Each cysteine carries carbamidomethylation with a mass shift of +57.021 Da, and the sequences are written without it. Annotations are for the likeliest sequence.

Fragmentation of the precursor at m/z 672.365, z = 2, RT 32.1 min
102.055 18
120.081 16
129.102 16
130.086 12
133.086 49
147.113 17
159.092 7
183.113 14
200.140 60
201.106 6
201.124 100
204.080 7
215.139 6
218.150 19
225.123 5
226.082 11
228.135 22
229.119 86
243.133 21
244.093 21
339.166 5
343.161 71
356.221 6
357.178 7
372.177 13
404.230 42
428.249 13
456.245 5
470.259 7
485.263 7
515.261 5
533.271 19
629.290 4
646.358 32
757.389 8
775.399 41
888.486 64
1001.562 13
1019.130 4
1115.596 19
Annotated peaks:
147.11,y1
218.15,y2
404.23,y3
533.27,y4
646.36,y5
775.40,y6
888.49,y7
1001.56,y8
229.12,b2
343.16,b3
456.25,b4
129.10,y1-H2O
130.09,y1-NH3
200.14,y2-H2O
515.26,y4-H2O
757.39,y6-H2O
201.12,a2
428.25,a4
215.14,internal-LE-CO
225.12,internal-LE-H2O
226.08,internal-EN-H2O
228.14,internal-NI
243.13,internal-LE
244.09,internal-EN
339.17,internal-ENI-H2O
356.22,internal-ILE
357.18,internal-ENI
372.18,internal-EIE
470.26,internal-ENIL
485.26,internal-LEIE
102.06,imm. E
159.09,imm. W
Putative peptide: VENILEIEWAK
P(correct): 99%
PTMs: none
Calculated monoisotopic mass: 1342.7133 Da
Intensity explained: 87%
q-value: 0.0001
Protein: Glycine--tRNA ligase alpha subunit (glyQ, P56453)
Protein positions: 172-182
Species: Helicobacter pylori
Observed mass: 1342.715 Da

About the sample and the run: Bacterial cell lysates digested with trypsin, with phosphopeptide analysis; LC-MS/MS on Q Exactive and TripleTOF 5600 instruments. Experimental condition: organism: Helicobacter pylori. The sample was digested using trypsin.